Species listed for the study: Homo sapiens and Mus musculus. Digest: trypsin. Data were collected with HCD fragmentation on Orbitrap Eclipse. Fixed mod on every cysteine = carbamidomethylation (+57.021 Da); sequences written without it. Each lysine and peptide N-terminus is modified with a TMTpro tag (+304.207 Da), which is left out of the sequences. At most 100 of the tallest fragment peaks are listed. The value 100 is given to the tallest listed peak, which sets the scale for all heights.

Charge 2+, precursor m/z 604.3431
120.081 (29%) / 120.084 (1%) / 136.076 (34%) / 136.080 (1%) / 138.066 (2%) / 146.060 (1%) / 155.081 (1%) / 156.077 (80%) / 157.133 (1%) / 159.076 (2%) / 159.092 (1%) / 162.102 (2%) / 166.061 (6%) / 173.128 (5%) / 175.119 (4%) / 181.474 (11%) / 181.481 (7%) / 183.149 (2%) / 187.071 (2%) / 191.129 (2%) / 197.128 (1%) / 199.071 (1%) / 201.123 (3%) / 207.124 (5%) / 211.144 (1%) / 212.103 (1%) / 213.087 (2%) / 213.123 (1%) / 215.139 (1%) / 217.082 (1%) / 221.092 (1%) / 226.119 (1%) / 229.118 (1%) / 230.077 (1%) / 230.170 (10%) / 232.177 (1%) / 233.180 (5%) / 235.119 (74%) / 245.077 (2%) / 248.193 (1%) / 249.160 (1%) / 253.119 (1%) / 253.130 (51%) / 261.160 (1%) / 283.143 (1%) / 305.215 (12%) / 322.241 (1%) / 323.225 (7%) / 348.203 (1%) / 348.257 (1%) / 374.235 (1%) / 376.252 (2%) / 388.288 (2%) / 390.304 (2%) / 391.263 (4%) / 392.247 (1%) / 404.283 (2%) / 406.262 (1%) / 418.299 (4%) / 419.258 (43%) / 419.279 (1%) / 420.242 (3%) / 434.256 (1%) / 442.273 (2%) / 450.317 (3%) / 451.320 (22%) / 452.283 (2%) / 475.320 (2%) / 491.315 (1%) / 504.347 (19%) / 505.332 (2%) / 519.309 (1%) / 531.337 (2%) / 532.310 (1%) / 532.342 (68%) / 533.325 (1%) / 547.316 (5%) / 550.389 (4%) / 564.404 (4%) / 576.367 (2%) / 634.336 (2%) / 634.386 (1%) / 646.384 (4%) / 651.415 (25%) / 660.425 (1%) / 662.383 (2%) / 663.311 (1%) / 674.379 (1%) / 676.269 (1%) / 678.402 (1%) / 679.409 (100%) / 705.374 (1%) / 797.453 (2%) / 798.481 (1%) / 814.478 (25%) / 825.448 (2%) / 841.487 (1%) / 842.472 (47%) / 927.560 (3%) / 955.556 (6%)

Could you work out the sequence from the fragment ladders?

The 2+ precursor ion, m/z 604.3431, has neutral mass 1206.672 Da.

b ladder, starting at 1.007 for a proton, read from the N-terminus:
b1 419.258: +418.251 = N with the terminal +304.21
b2 532.342: +113.084 = L/I
b3 679.409: +147.067 = F
b4 842.472: +163.063 = Y
b5 955.556: +113.084 = L/I
MH+ less water exceeds the last b ion by 234.11, corresponding to maybe A + Y, or F + S, or H + P; order not shown

What the steps support is NLFYL{234.11}; they leave the rest open. L = Leu or Ile.

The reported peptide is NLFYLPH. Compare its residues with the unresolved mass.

PH weighs 234.112, for the gap of 234.11.
Peptide mass: 1206.672 Da (calculated).

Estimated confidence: 0.95
Marked peaks:
* 120.081 = imm. F
* 136.076 = imm. Y
* 138.066 = y1-18
* 156.077 = y1
* 183.149 = int. LP-28
* 211.144 = int. LP
* 235.119 = y2-18
* 253.130 = y2
* 261.160 = int. LF
* 305.215 = tag ion
* 348.203 = y3-18
* 391.263 = a1
* 419.258 = b1
* 504.347 = a2
* 532.342 = b2
* 651.415 = a3
* 662.383 = b3-17
* 679.409 = b3
* 814.478 = a4
* 825.448 = b4-17
* 842.472 = b4
* 927.560 = a5
* 955.556 = b5